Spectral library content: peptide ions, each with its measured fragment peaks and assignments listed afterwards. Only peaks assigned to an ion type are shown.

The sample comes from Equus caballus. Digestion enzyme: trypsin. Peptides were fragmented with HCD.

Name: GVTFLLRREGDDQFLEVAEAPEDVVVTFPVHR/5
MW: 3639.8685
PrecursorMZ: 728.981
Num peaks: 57
141.1022 99 internal AP-CO
143.1179 94 internal VA-CO
157.0970 96 b2+
158.0920 51 y1-NH3+
169.0972 84 internal AP
169.1334 68 internal PV-CO
171.1127 115 internal VA
171.1491 53 internal VV-CO
173.0921 134 internal AE-CO
173.1284 55 internal VT-CO
175.1190 383 y1+
183.1127 81 internal VT-H2O
197.1285 67 internal PV
199.1077 210 internal PE-CO
199.1442 49 internal VV
201.0870 224 internal AE
201.1233 137 internal VT
215.1387 62 internal LE-CO
221.1279 99 internal TF-CO
227.1024 299 internal PE
233.1653 59 internal FL-CO
240.1342 86 b3-H2O+
243.1328 89 internal LE
244.0923 67 internal DQ
249.1227 68 internal TF
258.1446 81 b3+
261.1594 47 internal FL
272.1242 101 internal AEA
294.1665 145 y2-H2O+
295.1492 101 y2-NH3+
298.1397 46 internal EAP
300.1555 62 internal EVA
312.1787 96 y2+
342.1294 808 internal PED
411.2458 53 y3+
441.1980 323 internal PEDV
491.2727 116 y4-NH3+
508.2995 447 y4+
540.2658 141 internal PEDVV
622.8412 368 b11++
639.3391 50 internal PEDVVV
655.3682 200 y5+
671.3505 70 b12-H2O++
680.3547 999 b12++
688.8668 93 y12-H2O++
744.3843 393 b13++
756.4159 416 y6+
817.9190 265 b14++
855.4849 407 y7+
874.4613 149 b15++
938.9829 433 b16++
954.5550 292 y8+
988.5171 57 b17++
1053.6222 95 y9+
1088.5569 57 b19++
1168.6487 86 y10+
1394.7448 80 y12+
Conf.: very high

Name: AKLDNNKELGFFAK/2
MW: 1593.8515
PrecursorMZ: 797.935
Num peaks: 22
147.1130 849 y1+
183.1132 173 b2-NH3+
200.1389 999 b2+
201.1237 223 y2-NH3+
218.1500 850 y2+
295.2127 110 b3-H2O+
313.2215 361 b3+
352.1658 125 internal GFF
365.2170 729 y3+
428.2499 127 b4+
512.2891 147 y4+
569.3079 582 y5+
656.3306 121 b6+
682.3900 461 y6+
689.8583 128 y12-NH3++
698.3641 609 y12++
811.4359 486 y7+
939.5212 173 y8+
1167.6178 214 y10+
1230.6566 132 b11+
1282.6514 453 y11+
1395.7020 361 y12+
Conf.: very high

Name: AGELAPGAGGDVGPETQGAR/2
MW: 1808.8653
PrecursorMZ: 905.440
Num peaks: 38
155.0812 101 internal PG
175.1185 71 y1+
185.1283 44 internal LA
187.0709 104 internal GE
215.1380 24 internal EL-CO
226.1182 86 internal APG
243.1339 73 internal EL
254.1482 15 internal VGP
258.1083 273 b3+
283.1381 46 internal PGAG
284.1242 135 internal GPE
300.1547 132 internal GEL
301.1129 13 internal AGGD
303.1762 22 y3+
329.1449 140 internal GGDV
340.1595 16 internal PGAGG
343.1976 46 a4+
353.1827 18 b4-H2O+
371.1919 135 b4+
414.2339 70 a5+
431.2342 20 y4+
442.2285 50 b5+
455.1879 141 internal PGAGGD
532.2820 109 y5+
675.8232 24 y15-H2O++
684.8274 426 y15++
720.3428 25 y16++
758.3794 131 y7+
815.4011 377 y8+
914.4695 345 y9+
1029.5051 27 y10+
1086.5157 61 y11+
1143.5347 224 y12+
1214.5758 69 y13+
1271.5992 148 y14+
1350.6440 24 y15-H2O+
1368.6500 999 y15+
1439.6903 71 y16+
Conf.: very high

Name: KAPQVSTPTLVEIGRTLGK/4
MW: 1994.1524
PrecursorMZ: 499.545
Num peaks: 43
147.1126 138 y1+
182.1280 121 b2-H2O+
183.1128 196 b2-NH3+
186.1236 134 y2-H2O+
187.1091 62 y2-NH3+
200.1390 215 b2+
201.1238 178 y4-NH3++
204.1340 303 y2+
213.1277 78 b4++
280.1652 93 b3-NH3+
294.1807 361 internal PTL-H2O
297.1556 121 internal APQ
297.1916 136 b3+
312.1920 232 internal PTL
317.2178 78 y3+
324.1913 77 internal LVE-H2O
325.1865 704 internal PQV
342.2024 101 internal LVE
372.7399 79 y7++
396.2259 142 b8-H2O++
408.2198 269 b4-NH3+
412.2169 129 internal PQVS
425.2500 606 b4+
428.2583 122 y8-H2O++
437.2606 99 y8++
486.7946 154 y9++
503.2937 187 b10-H2O++
507.2941 102 b5-NH3+
524.3195 174 b5+
540.2997 70 internal PTLVE
574.3694 67 y5+
593.3420 118 b6-H2O+
613.3769 74 y6-H2O+
614.3651 160 y6-NH3+
631.3883 603 y6+
642.3888 88 y12++
642.8870 114 y12++ iso1
712.3994 69 b7+
727.4255 159 y14-H2O++
744.4719 708 y7+
855.5052 201 y8-H2O+
873.5153 999 y8+
972.5833 552 y9+
Conf.: very high

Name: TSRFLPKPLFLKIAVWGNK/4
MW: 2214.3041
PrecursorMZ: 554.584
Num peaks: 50
143.1180 83 internal AV-CO
147.1128 145 y1+
157.1332 67 internal IA-CO
159.0915 316 W immonium
171.1125 47 internal AV
183.1490 552 internal LP-CO
185.1282 86 internal IA
211.1439 464 internal LP
226.1546 470 internal PK
242.1860 108 internal LK
244.1079 44 internal WG
244.1293 74 y2-NH3+
261.1572 252 y2+
301.1509 48 y3-NH3+
303.1724 37 b5++
318.1769 336 y3+
328.1608 48 b3-NH3+
345.1875 226 b3+
351.6998 47 b6++
358.1521 47 internal WGN
358.2119 330 internal FLP
389.2537 36 internal FLK
458.2747 43 y8++
464.2668 153 b8++
471.2943 93 internal PLFL
487.2297 86 y4-NH3+
492.2555 252 b4+
504.2551 556 y4+
520.8138 40 b9++
521.3149 43 b9++ iso1
577.3449 432 a5+
583.3590 54 internal PKPLF
587.3253 34 b5-H2O+
588.3405 60 y10++
599.3906 65 internal PLFLK
603.3259 241 y5+
605.3396 999 b5+
644.8909 36 y11++
650.8890 48 b11++
674.3619 505 y6+
693.4184 118 y12++
696.4435 61 internal PKPLFL
702.3895 61 b6+
712.4730 37 internal PLFLKI
714.9390 102 b12++
787.4453 277 y7+
830.4894 480 b7+
915.5501 161 y8+
1028.6207 46 y9+
1175.6869 58 y10+
Conf.: very high